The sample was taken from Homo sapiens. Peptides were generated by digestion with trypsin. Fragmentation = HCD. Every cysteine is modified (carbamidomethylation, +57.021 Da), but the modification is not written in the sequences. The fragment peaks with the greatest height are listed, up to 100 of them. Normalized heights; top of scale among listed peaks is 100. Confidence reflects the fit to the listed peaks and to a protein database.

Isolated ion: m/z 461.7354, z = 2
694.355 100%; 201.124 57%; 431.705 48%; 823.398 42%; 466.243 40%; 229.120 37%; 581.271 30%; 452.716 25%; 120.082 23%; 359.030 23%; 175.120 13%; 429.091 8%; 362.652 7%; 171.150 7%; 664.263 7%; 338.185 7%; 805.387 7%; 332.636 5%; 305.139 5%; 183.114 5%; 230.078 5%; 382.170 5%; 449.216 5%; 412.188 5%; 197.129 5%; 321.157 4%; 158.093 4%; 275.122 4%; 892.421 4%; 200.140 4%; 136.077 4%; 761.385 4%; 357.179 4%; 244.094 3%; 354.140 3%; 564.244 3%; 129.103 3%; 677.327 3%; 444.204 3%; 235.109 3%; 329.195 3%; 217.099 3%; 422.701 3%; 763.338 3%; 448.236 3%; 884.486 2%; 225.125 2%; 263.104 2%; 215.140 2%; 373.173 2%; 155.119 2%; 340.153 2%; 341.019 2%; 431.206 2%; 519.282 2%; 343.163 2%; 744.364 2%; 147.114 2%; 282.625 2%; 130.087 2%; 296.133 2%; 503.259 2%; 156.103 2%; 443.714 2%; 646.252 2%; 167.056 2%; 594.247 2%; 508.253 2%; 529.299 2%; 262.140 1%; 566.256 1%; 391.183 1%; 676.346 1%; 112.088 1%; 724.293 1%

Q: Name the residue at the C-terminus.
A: R (arginine).

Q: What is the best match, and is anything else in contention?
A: VELDQYR
Match probability: 98%

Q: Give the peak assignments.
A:
  694.36 y5
  201.12 a2
  823.40 y6
  466.24 y3
  229.12 b2
  581.27 y4
  175.12 y1
  338.19 y2
  805.39 y6-18
  449.22 y3-17
  321.16 y2-17
  158.09 y1-17
  136.08 immonium Y
  357.18 int LDQ
  244.09 int DQ
  564.24 y4-17
  677.33 y5-17
  448.24 y3-18
  282.63 y4-17^2
  676.35 y5-18
  112.09 immonium R-17
Apparently also in the isolation window: FDNLMNQKEDK (3+, m/z 461.22): y1 147.11, y2 262.14, b2 263.10, y3 391.18, y4 519.28, y6 761.39, y7 892.42